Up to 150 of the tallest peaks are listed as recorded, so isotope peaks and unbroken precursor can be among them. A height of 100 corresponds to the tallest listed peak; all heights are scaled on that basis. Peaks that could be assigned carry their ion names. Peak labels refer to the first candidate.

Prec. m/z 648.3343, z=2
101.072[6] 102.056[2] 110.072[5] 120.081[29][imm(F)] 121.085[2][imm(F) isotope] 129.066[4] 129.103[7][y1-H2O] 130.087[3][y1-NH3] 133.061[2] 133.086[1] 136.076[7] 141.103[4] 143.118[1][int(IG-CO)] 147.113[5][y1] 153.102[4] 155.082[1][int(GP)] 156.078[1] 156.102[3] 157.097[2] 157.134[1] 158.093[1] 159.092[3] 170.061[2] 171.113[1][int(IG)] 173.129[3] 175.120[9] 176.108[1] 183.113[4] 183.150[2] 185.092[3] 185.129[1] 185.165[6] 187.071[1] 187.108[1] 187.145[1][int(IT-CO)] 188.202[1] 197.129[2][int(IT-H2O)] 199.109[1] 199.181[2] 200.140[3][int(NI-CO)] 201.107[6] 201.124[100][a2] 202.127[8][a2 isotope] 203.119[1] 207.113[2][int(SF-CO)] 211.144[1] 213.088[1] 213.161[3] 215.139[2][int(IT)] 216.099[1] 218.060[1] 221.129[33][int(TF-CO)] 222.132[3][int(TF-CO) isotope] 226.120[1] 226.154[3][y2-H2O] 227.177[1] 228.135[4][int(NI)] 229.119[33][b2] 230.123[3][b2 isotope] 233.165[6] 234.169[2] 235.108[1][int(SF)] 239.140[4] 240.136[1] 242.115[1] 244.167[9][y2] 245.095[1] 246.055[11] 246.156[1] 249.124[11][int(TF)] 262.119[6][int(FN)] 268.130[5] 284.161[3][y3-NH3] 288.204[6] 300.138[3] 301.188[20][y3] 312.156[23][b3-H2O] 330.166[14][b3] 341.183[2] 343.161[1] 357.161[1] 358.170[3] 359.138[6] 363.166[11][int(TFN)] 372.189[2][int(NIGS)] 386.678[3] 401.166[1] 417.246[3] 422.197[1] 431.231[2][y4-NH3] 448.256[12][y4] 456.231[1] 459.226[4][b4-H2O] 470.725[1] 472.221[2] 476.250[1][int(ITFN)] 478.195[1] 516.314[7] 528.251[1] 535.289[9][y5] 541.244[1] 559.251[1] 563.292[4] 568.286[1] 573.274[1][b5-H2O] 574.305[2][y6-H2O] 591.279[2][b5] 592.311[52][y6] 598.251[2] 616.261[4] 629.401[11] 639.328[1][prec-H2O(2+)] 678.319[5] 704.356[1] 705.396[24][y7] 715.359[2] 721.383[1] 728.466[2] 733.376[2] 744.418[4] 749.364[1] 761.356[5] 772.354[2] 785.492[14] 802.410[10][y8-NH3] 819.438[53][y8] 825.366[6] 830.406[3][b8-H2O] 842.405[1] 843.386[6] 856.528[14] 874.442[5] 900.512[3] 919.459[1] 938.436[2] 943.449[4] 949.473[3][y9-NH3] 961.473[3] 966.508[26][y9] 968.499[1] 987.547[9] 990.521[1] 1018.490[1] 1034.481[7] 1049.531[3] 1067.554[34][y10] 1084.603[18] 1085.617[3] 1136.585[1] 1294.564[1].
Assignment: DITFNIGSFGPK (99%)
Modifications: none
Elemental formula: C60H90N14O18
Monoisotopic mass: 1294.6558 Da
Error: -1.3 ppm
Matched intensity: 64%
Backbone bonds with an ion: 10 of 11
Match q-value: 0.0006
Protein: Biotin carboxylase (SMACR_09567, A0A8S8ZG96)
Position in protein: 1616-1627
Precursor neutral mass: 1294.654 Da
Peptide ends: one end was not made by the enzyme

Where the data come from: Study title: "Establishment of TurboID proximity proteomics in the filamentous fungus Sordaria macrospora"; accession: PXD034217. Taxonomy: Sordaria macrospora. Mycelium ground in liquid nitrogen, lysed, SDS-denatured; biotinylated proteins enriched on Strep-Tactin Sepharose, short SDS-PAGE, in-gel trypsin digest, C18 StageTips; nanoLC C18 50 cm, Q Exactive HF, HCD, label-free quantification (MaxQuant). The sample: material: mycelium; medium: Sordaria Westergaard's medium with 50 nM biotin and 40 mg/L arginine; time: 4 days growth; treatment: biotin boost 10 µM, 30 min; extract: biotin affinity purification (Strep-Tactin). Digestion was done with trypsin. What were the spectra measured on? Q Exactive HF. Peaks come from MaxQuant's processed lists, in which most multiply charged fragments are given as 1+.